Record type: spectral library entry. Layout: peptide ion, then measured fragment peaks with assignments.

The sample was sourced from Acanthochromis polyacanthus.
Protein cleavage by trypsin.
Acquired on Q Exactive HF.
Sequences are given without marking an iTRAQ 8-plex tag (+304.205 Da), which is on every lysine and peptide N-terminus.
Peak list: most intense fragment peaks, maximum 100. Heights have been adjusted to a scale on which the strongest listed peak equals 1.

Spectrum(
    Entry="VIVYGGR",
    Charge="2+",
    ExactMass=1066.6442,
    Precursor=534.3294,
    ions={
    763.443: 1.000,
    201.183: 0.964,
    175.119: (0.804, "y1"),
    219.194: 0.559,
    404.279: (0.543, "b1"),
    161.111: 0.512,
    664.374: (0.511, "y6"),
    143.100: 0.433,
    205.191: 0.348,
    145.110: 0.315,
    110.072: 0.313,
    147.108: 0.309,
    923.547: 0.306,
    305.210: (0.304, "cleaved tag"),
    288.203: 0.291,
    203.184: 0.284,
    163.098: 0.277,
    149.117: 0.255,
    158.093: (0.247, "y1-NH3"),
    136.076: (0.243, "Y immonium"),
    551.291: (0.235, "y5"),
    159.104: 0.217,
    272.136: (0.214, "y3-NH3"),
    139.087: 0.212,
    223.200: 0.192,
    141.102: 0.188,
    160.088: 0.188,
    849.459: 0.183,
    451.316: 0.180,
    452.224: (0.168, "y4"),
    517.360: (0.164, "b2"),
    435.199: (0.160, "y4-NH3"),
    166.101: 0.156,
    484.323: 0.150,
    165.117: 0.144,
    112.087: (0.141, "R-NH3 immonium"),
    162.094: 0.141,
    213.159: 0.140,
    130.068: 0.128,
    141.092: 0.126,
    157.096: 0.121,
    221.194: 0.121,
    919.531: 0.117,
    212.629: 0.093,
    289.162: (0.071, "y3"),
    922.521: 0.071,
    762.410: 0.070,
    924.520: 0.067,
    927.544: 0.066,
    188.151: 0.065,
    304.228: 0.063,
    418.293: 0.061,
    101.088: 0.061,
    274.188: 0.059,
    321.155: 0.058,
    616.431: (0.058, "b3"),
    101.072: 0.057,
    102.055: 0.055,
    376.287: (0.055, "a1"),
    583.302: 0.055,
    925.537: 0.052,
    272.168: 0.048,
    420.236: 0.046,
    921.498: 0.045,
    434.254: 0.044,
    145.100: 0.044,
    259.093: 0.044,
    271.178: 0.043,
    447.284: 0.043,
    392.191: 0.041,
    246.208: 0.040,
    926.497: 0.040,
    187.088: 0.040,
    404.224: 0.039,
    110.079: 0.036,
    215.115: (0.036, "y2-NH3"),
    104.053: 0.036
}
)
Posterior probability: 0.98

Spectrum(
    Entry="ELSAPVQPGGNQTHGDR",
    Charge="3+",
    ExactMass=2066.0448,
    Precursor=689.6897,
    ions={
    163.098: 1.000,
    160.088: 0.701,
    1038.472: (0.572, "y10"),
    705.405: (0.491, "b4"),
    166.102: 0.433,
    201.183: 0.400,
    162.094: 0.305,
    175.119: (0.286, "y1"),
    219.194: 0.254,
    101.071: (0.244, "Q immonium"),
    161.110: 0.217,
    158.081: 0.197,
    169.134: 0.196,
    634.371: (0.188, "b3"),
    616.358: (0.174, "b3-H2O"),
    159.105: 0.163,
    143.100: 0.157,
    110.072: (0.156, "H immonium"),
    687.394: (0.154, "b4-H2O"),
    165.117: 0.151,
    434.252: (0.150, "b1"),
    147.108: 0.148,
    145.099: 0.145,
    305.209: 0.135,
    901.530: (0.133, "b6"),
    547.338: (0.130, "b2"),
    941.417: (0.127, "y9"),
    141.104: 0.125,
    451.320: 0.125,
    325.187: (0.124, "internal-PVQ"),
    205.190: 0.121,
    197.128: 0.114,
    323.219: 0.112,
    149.116: 0.097,
    223.200: 0.095,
    194.125: 0.091,
    145.110: 0.090,
    139.086: 0.089,
    157.097: 0.087,
    203.182: 0.083,
    163.111: 0.082,
    484.223: (0.079, "y4"),
    347.166: (0.076, "y3"),
    864.362: 0.071,
    677.412: (0.065, "a4"),
    1021.444: (0.060, "y10-NH3"),
    141.091: 0.047,
    635.365: 0.043,
    214.155: 0.042,
    585.271: (0.042, "y5"),
    102.055: (0.038, "E immonium"),
    176.114: 0.037,
    326.143: (0.036, "internal-PGGN"),
    199.107: 0.035,
    221.194: 0.035,
    321.203: 0.032,
    884.396: (0.031, "y8"),
    188.111: 0.030,
    617.354: 0.030,
    1234.667: 0.029,
    257.092: 0.028,
    155.080: 0.028,
    169.096: 0.027,
    802.464: (0.027, "b5"),
    376.246: 0.027,
    1150.516: 0.027,
    1232.643: 0.026,
    136.075: 0.026,
    187.090: 0.025,
    1038.232: 0.025,
    417.220: 0.025,
    1231.640: 0.025,
    212.984: 0.025,
    918.555: 0.024,
    418.295: 0.024,
    212.964: 0.024,
    112.087: (0.023, "R-NH3 immonium"),
    290.146: (0.023, "y2"),
    479.806: 0.022,
    100.112: 0.021,
    265.140: 0.020,
    165.104: 0.020
}
)
Posterior probability: 0.99

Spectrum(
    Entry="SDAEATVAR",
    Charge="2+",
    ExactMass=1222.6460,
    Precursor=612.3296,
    ions={
    162.094: 1.000,
    160.088: 0.712,
    919.448: 0.300,
    166.102: 0.274,
    201.183: 0.247,
    175.119: (0.212, "y1"),
    717.389: (0.172, "y7"),
    159.104: 0.143,
    205.137: 0.117,
    219.194: 0.109,
    507.269: (0.108, "b2"),
    158.081: 0.107,
    163.111: 0.100,
    435.234: 0.099,
    161.111: 0.095,
    147.108: 0.089,
    165.117: 0.084,
    434.232: 0.082,
    517.311: (0.076, "y5"),
    511.304: 0.072,
    321.204: 0.071,
    143.099: 0.071,
    145.112: 0.066,
    203.184: 0.065,
    305.209: (0.061, "cleaved tag"),
    205.190: 0.059,
    918.481: 0.057,
    141.092: 0.053,
    229.130: (0.052, "y2-NH3"),
    1079.549: 0.052,
    145.098: 0.051,
    832.416: (0.050, "y8"),
    1083.564: 0.047,
    861.427: (0.046, "b6-H2O"),
    139.087: 0.045,
    451.320: 0.044,
    707.349: (0.040, "b4"),
    141.104: 0.038,
    231.145: 0.037,
    510.285: 0.035,
    331.207: 0.035,
    158.093: (0.034, "y1-NH3"),
    578.305: (0.034, "b3"),
    374.232: 0.034,
    1080.580: 0.032,
    1075.539: 0.032,
    392.242: (0.032, "b1"),
    1005.473: 0.032,
    149.116: 0.031,
    221.193: 0.031,
    241.145: 0.031,
    100.113: 0.029,
    112.087: (0.029, "R-NH3 immonium"),
    157.097: 0.029,
    1077.523: 0.028,
    223.200: 0.027,
    879.420: (0.027, "b6"),
    323.218: 0.026,
    646.345: (0.026, "y6"),
    1061.519: 0.026,
    188.110: 0.025,
    778.373: (0.024, "b5"),
    246.154: (0.023, "y2"),
    594.316: 0.022,
    127.114: 0.021,
    518.305: 0.021,
    194.125: 0.021,
    901.435: 0.020,
    1065.535: 0.020,
    833.404: 0.019,
    1084.541: 0.019,
    230.139: 0.019,
    430.256: 0.019,
    1081.538: 0.019,
    171.103: 0.019,
    249.169: 0.018,
    791.399: 0.018,
    509.324: 0.012,
    209.143: 0.011,
    440.219: 0.011,
    1078.557: 0.011,
    330.198: 0.011,
    508.342: 0.011,
    173.115: 0.011,
    165.101: 0.010,
    418.244: 0.010,
    381.291: 0.010,
    450.261: 0.010,
    110.072: 0.010,
    112.095: 0.010,
    155.082: 0.010
}
)
Posterior probability: 0.99

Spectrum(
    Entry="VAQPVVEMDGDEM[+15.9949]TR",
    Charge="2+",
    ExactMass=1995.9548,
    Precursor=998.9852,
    ions={
    404.279: (1.000, "b1"),
    603.374: (0.586, "b3"),
    475.316: (0.492, "b2"),
    1330.597: (0.360, "y12-CH4SO"),
    660.295: (0.289, "y6-CH4SO"),
    305.210: (0.233, "cleaved tag"),
    143.100: 0.190,
    488.246: (0.187, "y4-CH4SO"),
    1529.698: 0.177,
    724.295: (0.172, "y6"),
    376.284: (0.171, "a1"),
    201.184: 0.169,
    145.110: 0.165,
    175.119: (0.138, "y1"),
    139.087: 0.133,
    492.342: 0.120,
    147.109: 0.114,
    149.116: 0.111,
    219.194: 0.107,
    575.379: (0.106, "a3"),
    1628.756: 0.105,
    552.243: (0.092, "y4"),
    1394.592: (0.085, "y12"),
    799.491: (0.077, "b5"),
    447.322: (0.076, "a2"),
    259.141: (0.075, "y2-NH3"),
    141.103: 0.074,
    205.191: 0.067,
    1035.400: (0.062, "y9-CH4SO"),
    1594.685: 0.061,
    284.135: 0.059,
    276.166: (0.053, "y2"),
    161.111: 0.053,
    359.203: (0.051, "y3-CH4SO"),
    223.202: 0.050,
    212.577: 0.048,
    1441.632: 0.047,
    1458.672: 0.037,
    967.484: 0.030,
    1692.743: 0.029,
    970.349: (0.029, "y8"),
    304.281: 0.029,
    1593.674: (0.029, "y14"),
    906.361: (0.027, "y8-CH4SO"),
    423.204: (0.026, "y3"),
    141.092: 0.025,
    1273.667: (0.025, "b9"),
    898.559: (0.024, "b6"),
    1134.463: (0.023, "y10-CH4SO"),
    203.184: 0.022,
    1099.402: (0.020, "y9"),
    403.282: 0.020,
    1440.665: 0.019,
    1027.593: (0.019, "b7"),
    169.134: 0.019,
    771.505: (0.017, "a5"),
    1505.621: (0.017, "y13-NH3"),
    165.118: 0.016,
    157.097: 0.016,
    257.131: 0.016,
    150.316: 0.014,
    138.994: 0.014
}
)
Posterior probability: 0.99

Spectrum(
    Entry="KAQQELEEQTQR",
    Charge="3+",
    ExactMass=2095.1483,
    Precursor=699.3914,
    ions={
    201.183: 1.000,
    219.194: 0.670,
    205.190: 0.419,
    110.072: 0.400,
    143.100: 0.312,
    323.220: 0.292,
    175.119: (0.283, "y1"),
    223.201: 0.279,
    305.210: (0.273, "cleaved tag"),
    451.315: 0.268,
    145.110: 0.260,
    147.108: 0.234,
    161.110: 0.224,
    163.098: 0.208,
    149.116: 0.205,
    139.087: 0.202,
    369.258: (0.192, "b1^2+"),
    203.184: 0.167,
    160.088: 0.162,
    141.102: 0.154,
    221.194: 0.141,
    157.097: 0.124,
    165.118: 0.109,
    896.480: 0.101,
    162.094: 0.098,
    597.353: (0.093, "b5^2+"),
    903.455: (0.092, "y7"),
    418.295: 0.092,
    468.806: (0.091, "b3^2+"),
    166.102: 0.086,
    141.093: 0.081,
    159.104: 0.080,
    790.360: (0.078, "y6"),
    404.777: (0.076, "b2^2+"),
    661.322: (0.071, "y5"),
    361.197: 0.066,
    1359.639: (0.065, "y11"),
    635.335: 0.062,
    101.071: (0.061, "Q immonium"),
    1032.496: (0.061, "y8"),
    169.097: 0.059,
    532.837: (0.055, "b4^2+"),
    153.109: 0.052,
    388.286: 0.049,
    794.493: 0.049,
    419.249: 0.048,
    1160.556: (0.048, "y9"),
    532.282: (0.047, "y4"),
    663.320: 0.047,
    816.443: 0.047,
    718.421: (0.047, "b7^2+"),
    693.718: (0.046, "precursor-NH3^3+"),
    434.252: 0.045,
    564.396: 0.045,
    865.536: 0.045,
    188.151: 0.043,
    101.088: 0.043,
    792.434: 0.043,
    376.247: 0.042,
    188.110: 0.042,
    102.055: (0.042, "E immonium"),
    665.448: 0.040,
    976.543: 0.039,
    158.081: 0.039,
    454.810: 0.039,
    288.202: 0.039,
    322.240: 0.039,
    163.111: 0.039,
    1143.513: (0.037, "y9-NH3"),
    112.087: (0.037, "R-NH3 immonium"),
    849.384: 0.035,
    598.978: 0.035,
    782.934: (0.034, "b8^2+"),
    978.521: 0.033,
    653.891: (0.033, "b6^2+"),
    939.485: 0.033,
    136.076: 0.033,
    895.506: 0.032,
    158.093: (0.030, "y1-NH3"),
    966.520: 0.030,
    420.235: 0.030,
    791.381: 0.029,
    209.103: 0.029,
    519.327: 0.029,
    286.152: (0.028, "y2-NH3"),
    544.625: 0.028,
    887.977: 0.028,
    705.367: 0.028,
    977.500: 0.027,
    679.399: 0.027,
    737.503: (0.027, "b1"),
    436.249: 0.027,
    965.504: 0.027,
    533.322: 0.027,
    130.068: 0.027,
    129.102: 0.026,
    975.016: 0.026,
    187.090: 0.026,
    967.508: 0.026,
    404.277: 0.026
}
)
Posterior probability: 0.99